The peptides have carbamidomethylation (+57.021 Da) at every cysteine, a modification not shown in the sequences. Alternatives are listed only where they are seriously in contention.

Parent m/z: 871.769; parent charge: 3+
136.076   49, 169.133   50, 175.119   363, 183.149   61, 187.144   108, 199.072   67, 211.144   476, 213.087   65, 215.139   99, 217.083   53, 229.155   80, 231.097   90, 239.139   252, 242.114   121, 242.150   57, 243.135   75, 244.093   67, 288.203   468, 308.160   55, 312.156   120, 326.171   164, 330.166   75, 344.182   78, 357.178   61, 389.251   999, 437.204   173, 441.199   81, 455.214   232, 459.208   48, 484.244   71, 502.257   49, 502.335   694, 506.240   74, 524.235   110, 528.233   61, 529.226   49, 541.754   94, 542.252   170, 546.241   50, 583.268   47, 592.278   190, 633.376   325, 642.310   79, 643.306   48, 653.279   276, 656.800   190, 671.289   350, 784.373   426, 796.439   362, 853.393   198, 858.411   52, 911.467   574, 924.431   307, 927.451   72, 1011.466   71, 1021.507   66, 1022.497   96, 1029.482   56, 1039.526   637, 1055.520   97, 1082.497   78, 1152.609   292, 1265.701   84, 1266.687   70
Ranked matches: {"(+42.01)-TISESELSASATELLQDYMLTLR": "99%"}
Modified residues: acetylation on the N-terminus; Chemical formula: C112H185N27O42S; Monoisotopic mass: 2612.2891 Da; Intensity explained: 70%; Cleavages seen: 11 of 22; Protein match: Cerebral cavernous malformations 2 protein (CCM2, Q9BSQ5); Protein positions: 285-307; Protein's organism: Homo sapiens; Order taken from the database: T1-S3, E4-E13
Assigned peaks: y1 at 175.12 | y2 at 288.20 | y3 at 389.25 | y4 at 502.34 | y5 at 633.38 | y6 at 796.44 | y7 at 911.47 | y8 at 1039.53 | y9 at 1152.61 | y10 at 1265.70 | b3 at 344.18 | y8-H2O at 1021.51 | y8-NH3 at 1022.50 | b2-H2O at 239.14 | b3-H2O at 326.17 | b4-H2O at 455.21 | b5-H2O at 542.25 | b6-H2O at 671.29 | b7-H2O at 784.37 | b10-H2O at 1029.48 | a2 at 229.16 | int(LT-CO) at 187.14 | int(SE-H2O) at 199.07 | int(TE-H2O) at 213.09 | int(LT) at 215.14 | int(SE) at 217.08 | int(TE) at 231.10 | int(LQ) at 242.15 | int(EL) at 243.14 | int(QD) at 244.09 | int(ISE-H2O) at 312.16 | int(ISE) at 330.17 | int(LQD) at 357.18 | int(ESEL) at 459.21 | imm. Y at 136.08

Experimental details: Species: Homo sapiens. The digesting enzyme was trypsin. These are HCD spectra.